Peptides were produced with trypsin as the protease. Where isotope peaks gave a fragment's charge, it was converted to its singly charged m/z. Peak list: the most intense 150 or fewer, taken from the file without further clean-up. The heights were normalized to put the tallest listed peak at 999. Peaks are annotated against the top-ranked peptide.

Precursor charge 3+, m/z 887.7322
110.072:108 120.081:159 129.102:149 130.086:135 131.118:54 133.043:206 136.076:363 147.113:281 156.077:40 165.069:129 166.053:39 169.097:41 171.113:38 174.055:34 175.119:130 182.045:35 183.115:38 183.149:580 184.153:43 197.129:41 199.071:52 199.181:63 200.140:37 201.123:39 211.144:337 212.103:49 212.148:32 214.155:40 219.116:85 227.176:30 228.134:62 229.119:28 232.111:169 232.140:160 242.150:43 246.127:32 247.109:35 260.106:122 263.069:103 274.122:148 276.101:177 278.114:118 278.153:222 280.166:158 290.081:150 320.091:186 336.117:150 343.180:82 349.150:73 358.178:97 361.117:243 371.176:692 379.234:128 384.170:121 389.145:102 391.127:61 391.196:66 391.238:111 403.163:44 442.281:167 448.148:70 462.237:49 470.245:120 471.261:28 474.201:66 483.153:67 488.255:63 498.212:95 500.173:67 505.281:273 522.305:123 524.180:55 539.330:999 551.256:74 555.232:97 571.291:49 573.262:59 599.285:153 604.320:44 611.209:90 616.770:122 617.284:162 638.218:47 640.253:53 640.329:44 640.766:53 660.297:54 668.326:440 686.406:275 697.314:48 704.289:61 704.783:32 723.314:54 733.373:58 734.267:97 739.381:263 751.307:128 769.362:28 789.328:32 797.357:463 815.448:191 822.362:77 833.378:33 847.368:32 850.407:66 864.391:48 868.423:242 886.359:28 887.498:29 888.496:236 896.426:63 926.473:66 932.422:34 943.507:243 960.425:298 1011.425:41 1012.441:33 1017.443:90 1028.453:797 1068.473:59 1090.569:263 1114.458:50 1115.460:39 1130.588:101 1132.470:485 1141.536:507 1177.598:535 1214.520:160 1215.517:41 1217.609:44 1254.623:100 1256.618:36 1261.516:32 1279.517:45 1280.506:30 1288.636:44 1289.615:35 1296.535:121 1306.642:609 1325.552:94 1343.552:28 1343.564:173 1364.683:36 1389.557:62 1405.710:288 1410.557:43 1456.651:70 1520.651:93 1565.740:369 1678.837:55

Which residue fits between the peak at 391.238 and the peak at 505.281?
Difference 114.043, in line with asparagine (N) (residue mass 114.043).

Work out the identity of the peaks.
- 147.113: y1
- 278.153: y2
- 391.238: y3
- 505.281: y4
- 739.381: y6
- 868.423: y7
- 1028.453: y8
- 1141.536: y9
- 1254.623: y10
- 247.109: b2
- 384.170: b3
- 498.212: b4
- 555.232: b5
- 668.326: b6
- 797.357: b7
- 960.425: b8
- 1017.443: b9
- 1132.470: b10
- 1279.517: b11
- 640.253: b11++
- 704.289: b12++
- 1520.651: b13
- 129.102: y1-H2O
- 130.086: y1-NH3
- 488.255: y4-NH3
- 850.407: y7-H2O
- 1011.425: y8-NH3
- 1364.683: y11-H2O
- 183.115: b2-CH4SO
- 604.320: b6-CH4SO
- 896.426: b8-CH4SO
- 1068.473: b10-CH4SO
- 1114.458: b10-H2O
- 1215.517: b11-CH4SO
- 1343.564: b12-CH4SO
- 1389.557: b12-H2O
- 1456.651: b13-CH4SO
- 219.116: a2
- 769.362: a7
- 320.091: internal GDM[+15.9949]
- 336.117: internal YGD
- 349.150: internal AYN
- 361.117: internal C[+57.0215]EA
- 391.127: internal DM[+15.9949]Q
- 391.196: internal YNL
- 403.163: internal IC[+57.0215]E
- 448.148: internal GDM[+15.9949]Q
- 462.237: internal AYNL
- 474.201: internal IC[+57.0215]EA
- 483.153: internal YGDM[+15.9949]
- 524.180: internal C[+57.0215]EAY
- 110.072: immonium H
- 133.043: immonium C(cam)
- 136.076: immonium Y
- 1115.460: b10-H2O isotope

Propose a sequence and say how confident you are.
M[+15.9949]VHNGIEYGDM[+15.9949]QLIC[+57.0215]EAYNLMK
ID confidence: almost certain, 99%